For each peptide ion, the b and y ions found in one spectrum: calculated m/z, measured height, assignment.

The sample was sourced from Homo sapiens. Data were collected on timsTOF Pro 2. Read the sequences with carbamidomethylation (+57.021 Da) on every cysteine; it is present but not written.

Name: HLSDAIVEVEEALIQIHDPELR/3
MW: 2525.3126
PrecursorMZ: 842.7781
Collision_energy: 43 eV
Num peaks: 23
227.108 58 b4^2+
288.203 46 y2
417.246 61 y3
433.224 53 b8^2+
440.238 58 y7^2+
482.759 36 b9^2+
514.298 26 y4
524.246 31 b5
547.280 64 b10^2+
637.330 32 b6
647.320 64 b12^2+
736.399 45 b7
760.404 69 b14^2+
766.384 100 y6
831.446 54 y14^2+
865.441 18 b8
879.468 40 y7
964.510 48 b9
1007.527 42 y8
1093.552 56 b10
1138.592 70 y20^2+
1222.595 42 b11
1304.732 29 y11

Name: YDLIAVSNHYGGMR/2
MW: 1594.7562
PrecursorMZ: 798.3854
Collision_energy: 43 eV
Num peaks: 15
279.098 43 b2
392.182 83 b3
420.202 100 y4
505.266 34 b4
576.303 44 b5
583.266 32 y5
675.371 25 b6
720.325 27 y6
762.403 37 b7
834.368 30 y7
921.400 91 y8
1020.468 35 y9
1091.505 42 y10
1204.589 27 y11
1317.673 13 y12

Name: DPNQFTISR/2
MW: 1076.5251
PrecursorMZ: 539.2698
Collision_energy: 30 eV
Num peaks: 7
262.151 47 y2
375.235 100 y3
476.283 88 y4
602.257 50 b5
623.351 63 y5
751.410 58 y6
865.453 50 y7

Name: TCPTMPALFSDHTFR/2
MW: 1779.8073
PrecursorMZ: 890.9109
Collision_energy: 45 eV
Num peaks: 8
460.186 70 b4
560.294 69 y4
762.353 63 y6
872.400 100 b8
909.421 80 y7
1022.505 61 y8
1190.595 64 y10
1519.736 67 y13

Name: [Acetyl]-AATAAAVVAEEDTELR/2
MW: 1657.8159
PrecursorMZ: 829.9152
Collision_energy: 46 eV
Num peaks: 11
357.177 83 b4
428.214 100 b5
499.251 66 b6
518.293 80 y4
598.320 49 b7
891.405 57 y7
962.443 65 y8
1061.511 43 y9
1160.579 29 y10
1231.616 31 y11
1242.585 35 b13

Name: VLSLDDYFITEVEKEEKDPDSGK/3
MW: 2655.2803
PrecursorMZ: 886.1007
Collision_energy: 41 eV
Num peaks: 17
291.166 70 y3
503.246 52 y5
528.303 40 b5
618.273 100 y6
746.368 42 y7
795.878 40 y14^2+
875.411 31 y8
925.955 38 y16^2+
1007.486 45 y17^2+
1065.000 42 y18^2+
1122.513 74 y19^2+
1179.055 33 y20^2+
1222.571 75 y21^2+
1261.591 14 y11
1279.113 40 y22^2+
1395.704 24 b12
1590.749 27 y14

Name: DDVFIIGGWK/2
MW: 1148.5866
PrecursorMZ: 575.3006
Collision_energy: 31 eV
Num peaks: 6
330.130 55 b3
447.235 64 y4
560.319 54 y5
673.403 49 y6
703.366 19 b6
820.472 100 y7

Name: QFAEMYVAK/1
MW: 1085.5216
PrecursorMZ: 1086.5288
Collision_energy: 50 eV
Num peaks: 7
476.214 61 b4
607.254 100 b5
740.365 50 y6
770.318 22 b6
811.402 55 y7
869.386 44 b7
940.423 65 b8